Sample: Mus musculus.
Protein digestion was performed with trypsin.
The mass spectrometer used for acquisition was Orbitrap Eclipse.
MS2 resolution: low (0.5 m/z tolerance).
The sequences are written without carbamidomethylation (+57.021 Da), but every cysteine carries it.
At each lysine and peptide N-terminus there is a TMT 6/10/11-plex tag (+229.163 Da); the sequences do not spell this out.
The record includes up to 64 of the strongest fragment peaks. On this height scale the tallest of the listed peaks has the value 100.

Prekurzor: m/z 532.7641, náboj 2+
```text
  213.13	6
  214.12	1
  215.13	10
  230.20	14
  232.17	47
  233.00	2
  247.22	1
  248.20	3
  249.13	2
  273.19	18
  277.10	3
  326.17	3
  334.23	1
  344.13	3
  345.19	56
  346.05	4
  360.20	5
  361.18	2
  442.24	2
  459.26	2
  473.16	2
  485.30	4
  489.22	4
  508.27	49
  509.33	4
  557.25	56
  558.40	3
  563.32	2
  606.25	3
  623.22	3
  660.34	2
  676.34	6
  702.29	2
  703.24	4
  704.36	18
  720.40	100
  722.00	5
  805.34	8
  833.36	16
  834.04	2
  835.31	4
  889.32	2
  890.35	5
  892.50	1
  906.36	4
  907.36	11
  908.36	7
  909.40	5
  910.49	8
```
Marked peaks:
ion	m/z
y2+ +GR	232.17
y4+ +FE	508.27
y5+ +D	623.22
y6+ +P	720.40
b1+ +D	345.19
b2+ +P	442.24
b3+ +D	557.25
b4+ +F	704.36
b5+ +E	833.36
b6+ +G	890.35
y2-NH3+	215.13
y3-NH3+	344.13
y5-NH3+	606.25
y6-H2O+	702.29
y6-NH3+	703.24
a4+	676.34
a5+	805.34
y4+ 13C	509.33
b3+ 13C	558.40
Best match: DPDFEGR - high
Formula: C43[13C]4H70N11[15N]O16 | Calculated monoisotopic mass: 1063.5137 Da | Error: -0.1 ppm | Matched intensity: 75% | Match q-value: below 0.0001 | Precursor neutral mass: 1063.514 Da | Residues whose order the peaks leave open: none